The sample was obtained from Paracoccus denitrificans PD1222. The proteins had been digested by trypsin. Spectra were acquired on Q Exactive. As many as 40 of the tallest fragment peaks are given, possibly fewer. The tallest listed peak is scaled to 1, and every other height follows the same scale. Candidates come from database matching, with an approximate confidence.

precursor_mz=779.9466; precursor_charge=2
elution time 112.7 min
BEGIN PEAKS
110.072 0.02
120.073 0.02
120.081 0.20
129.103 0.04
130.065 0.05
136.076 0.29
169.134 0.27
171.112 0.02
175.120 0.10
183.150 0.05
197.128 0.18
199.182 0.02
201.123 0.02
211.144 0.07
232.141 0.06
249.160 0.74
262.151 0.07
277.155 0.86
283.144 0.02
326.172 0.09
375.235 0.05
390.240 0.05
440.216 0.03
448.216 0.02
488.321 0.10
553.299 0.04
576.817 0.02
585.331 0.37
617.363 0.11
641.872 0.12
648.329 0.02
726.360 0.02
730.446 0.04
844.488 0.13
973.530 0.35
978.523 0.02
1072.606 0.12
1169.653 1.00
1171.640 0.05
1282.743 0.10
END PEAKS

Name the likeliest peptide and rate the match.
LYLPVENIELLSR (confidence 0.99)

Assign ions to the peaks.
136.076	Y immonium
169.134	int(PV-28)
175.120	y1
183.150	int(LP-28)
197.128	int(PV)
201.123	int(LS)
211.144	int(LP)
249.160	a2
262.151	y2
277.155	b2
326.172	int(PVE)
375.235	y3
390.240	b3
440.216	int(PVEN)
488.321	y4
553.299	int(PVENI)
576.817	y10-17^2+
585.331	y10^2+
617.363	y5
641.872	y11^2+
730.446	y6
844.488	y7
973.530	y8
1072.606	y9
1169.653	y10
1282.743	y11

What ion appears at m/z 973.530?
It is y8 at m/z 973.530: the last 8 residues (ENIELLSR), charge 1+.

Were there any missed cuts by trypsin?
No missed sites.

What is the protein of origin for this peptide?
Transcription-repair-coupling factor (mfd, A1B8N3), residues 525 to 537.

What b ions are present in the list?
b2 and b3.